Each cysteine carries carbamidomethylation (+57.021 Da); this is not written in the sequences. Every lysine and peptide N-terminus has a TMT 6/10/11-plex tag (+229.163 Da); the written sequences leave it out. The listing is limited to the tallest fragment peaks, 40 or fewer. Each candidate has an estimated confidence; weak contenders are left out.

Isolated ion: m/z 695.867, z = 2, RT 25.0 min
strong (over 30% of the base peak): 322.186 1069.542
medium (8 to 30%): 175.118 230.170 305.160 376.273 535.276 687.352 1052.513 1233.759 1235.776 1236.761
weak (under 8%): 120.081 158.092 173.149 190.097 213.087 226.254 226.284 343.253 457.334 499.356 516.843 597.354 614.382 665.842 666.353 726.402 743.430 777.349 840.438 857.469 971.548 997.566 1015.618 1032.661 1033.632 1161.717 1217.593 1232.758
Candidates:
1) LRDENPDFR 0.99
PTMs: only the fixed ones
Chemical formula: C57[13C]4H96N17[15N]O19
Monoisotopic mass: 1389.7204 Da
Share of listed intensity explained: 67%
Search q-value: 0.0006
Protein match: Fatty acyl-CoA reductase 1 (FAR1, Q8WVX9)
Position in protein: 68-76
Protein's organism: Homo sapiens
Order not fixed by the main ion series: P6-D7
Peak assignments:
  120.081 imm(F)
  158.092 y1-NH3
  175.118 y1
  213.087 internal PD
  230.170 whole tag
  305.160 y2-NH3
  322.186 y2
  343.253 b1
  499.356 b2
  535.276 b7²⁺
  597.354 b3-NH3
  614.382 b3
  687.352 precursor-NH3²⁺
  726.402 b4-NH3
  743.430 b4
  777.349 y6
  840.438 b5-NH3
  857.469 b5
  1052.513 b7-NH3
  1069.542 b7

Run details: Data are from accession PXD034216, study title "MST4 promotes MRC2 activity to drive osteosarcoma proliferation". The sample originates from Homo sapiens. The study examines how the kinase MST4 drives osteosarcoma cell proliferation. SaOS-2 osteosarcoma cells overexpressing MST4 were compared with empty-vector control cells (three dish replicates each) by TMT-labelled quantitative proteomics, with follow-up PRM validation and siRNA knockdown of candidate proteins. Sample details: strain: SaOS-2; material: osteosarcoma cells; tmt mix: MST4 overexpression and empty vector control, three replicates each. Protease used: trypsin. Spectra were recorded on Orbitrap Fusion using HCD fragmentation.